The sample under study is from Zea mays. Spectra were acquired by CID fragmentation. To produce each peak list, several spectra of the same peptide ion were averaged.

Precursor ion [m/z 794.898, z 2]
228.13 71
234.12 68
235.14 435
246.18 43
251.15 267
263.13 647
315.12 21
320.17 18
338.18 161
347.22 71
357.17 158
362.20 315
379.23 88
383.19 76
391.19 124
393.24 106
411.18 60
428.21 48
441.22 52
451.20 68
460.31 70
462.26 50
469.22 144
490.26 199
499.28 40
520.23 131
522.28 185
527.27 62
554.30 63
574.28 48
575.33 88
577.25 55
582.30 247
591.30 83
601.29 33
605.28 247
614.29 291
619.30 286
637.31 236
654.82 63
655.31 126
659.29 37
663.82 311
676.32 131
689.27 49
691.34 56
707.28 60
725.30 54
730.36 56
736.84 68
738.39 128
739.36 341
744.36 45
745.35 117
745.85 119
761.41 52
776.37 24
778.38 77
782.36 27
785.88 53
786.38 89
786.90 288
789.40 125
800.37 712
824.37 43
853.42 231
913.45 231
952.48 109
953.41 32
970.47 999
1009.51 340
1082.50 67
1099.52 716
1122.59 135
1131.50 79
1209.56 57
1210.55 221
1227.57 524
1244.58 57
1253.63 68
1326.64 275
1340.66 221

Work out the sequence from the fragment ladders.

Precursor record: m/z 794.898 | charge 2+ | neutral mass 1587.781 Da.

Stepping through the y ions from the C-terminus, beginning from water plus a proton (19.018):
y2 246.18: +227.16 = a gap that fits K + V (order open)
y3 393.24: +147.06 = F
y4 522.28: +129.04 = E
y5 637.31: +115.03 = D
y6 800.37: +163.06 = Y
y7 913.45: +113.08 = L/I
y8 970.47: +57.02 = G
y9 1099.52: +129.05 = E
y10 1227.57: +128.05 = Q
y11 1326.64: +99.07 = V
From the last y ion to the intact peptide (MH+): 262.15 = a gap that fits V + Y (order open)

The b series is read from the N-terminus and starts from a proton (1.007):
b2 263.13: +262.12 = a gap that fits V + Y (order open)
b3 362.20: +99.07 = V
b4 490.26: +128.06 = Q
b5 619.30: +129.04 = E
b6 676.32: +57.02 = G
b7 789.40: +113.08 = L/I

The steps fix [262.12 Da]VQEGLYDEF[227.16 Da], where a mass stands for residues that they leave open. Any L could be I.

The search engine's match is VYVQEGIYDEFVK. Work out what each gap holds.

262.12 Da is VY, whose residues add up to 262.132.
227.16 Da is VK, whose residues add up to 227.163.
Peptide mass: 1587.782 Da (calculated).

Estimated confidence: near certain
What each peak is:
y2 246.18
y3 393.24
y4 522.28
y5 637.31
y6 800.37
y7 913.45
y8 970.47
y9 1099.52
y10 1227.57
y10^2 614.29
y11 1326.64
y11^2 663.82
y12^2 745.35
b2 263.13
b3 362.20
b4 490.26
b5 619.30
b6 676.32
b7 789.40
y6-18 782.36
y10-18 1209.56
y10-17 1210.55
y10-18^2 605.28
y11-18^2 654.82
y11-17^2 655.31
y12-17^2 736.84
b5-18 601.29
b6-17 659.29
a2 235.14
a4 462.26
a5 591.30
a7 761.41
precursor-18^2 785.88
precursor-17^2 786.38
internal VQ 228.13
internal QEG 315.12
internal VQE 357.17
internal YVQ 391.19
internal QEGI 428.21
internal YVQE 520.23
y12^2+i 745.85